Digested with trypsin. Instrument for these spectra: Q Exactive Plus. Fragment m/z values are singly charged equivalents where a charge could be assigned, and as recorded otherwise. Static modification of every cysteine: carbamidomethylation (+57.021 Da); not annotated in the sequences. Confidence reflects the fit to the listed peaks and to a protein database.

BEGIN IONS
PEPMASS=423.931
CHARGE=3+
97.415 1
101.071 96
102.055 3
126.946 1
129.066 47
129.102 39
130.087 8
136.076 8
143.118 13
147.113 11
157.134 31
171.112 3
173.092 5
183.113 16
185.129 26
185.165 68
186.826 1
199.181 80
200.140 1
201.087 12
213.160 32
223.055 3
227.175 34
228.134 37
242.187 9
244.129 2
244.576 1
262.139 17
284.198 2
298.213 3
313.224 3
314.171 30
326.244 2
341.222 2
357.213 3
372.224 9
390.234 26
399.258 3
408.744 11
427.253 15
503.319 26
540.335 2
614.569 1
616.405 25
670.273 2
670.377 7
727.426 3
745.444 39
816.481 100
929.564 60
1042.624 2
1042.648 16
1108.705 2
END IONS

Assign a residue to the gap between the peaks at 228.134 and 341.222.
Peak-to-peak difference 113.088; matches leucine or isoleucine (L/I), residue mass 113.084.

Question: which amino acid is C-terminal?
Lysine, i.e. K.

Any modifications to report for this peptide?
No, nothing to report.

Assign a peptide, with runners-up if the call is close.
GAVLLAELLKDK
Reliability: 99%

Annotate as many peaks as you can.
101.071  a2
102.055  imm E
129.066  b2
129.102  y1-H2O
130.087  y1-NH3
143.118  internal AV-CO
147.113  y1
157.134  internal LA-CO
171.112  internal AV
173.092  internal AE-CO
185.129  internal LA
185.165  internal VL-CO
199.181  internal LL-CO
200.140  a3
201.087  internal AE
213.160  internal VL
227.175  internal LL
228.134  b3
242.187  internal LK
244.129  y2-H2O
262.139  y2
284.198  internal AVL
298.213  internal LLA
313.224  a4
314.171  internal LAE
326.244  internal VLL
341.222  b4
357.213  internal LKD
372.224  y3-H2O
390.234  y3
408.744  y7^2
427.253  internal LLAE
503.319  y4
616.405  y5
727.426  y6-H2O
745.444  y6
816.481  y7
929.564  y8
1042.648  y9

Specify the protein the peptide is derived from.
aspartate-semialdehyde dehydrogenase (asd, A0A060HJF8), residues 344 to 355.

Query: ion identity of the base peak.
The annotation at m/z 816.481 is y7, which stands for the last 7 residues (AELLKDK), charge 1+.

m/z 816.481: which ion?
Peak at m/z 816.481, assigned y7: the last 7 residues (AELLKDK), charge 1+.

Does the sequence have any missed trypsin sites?
Number missed: 1, directly after K10.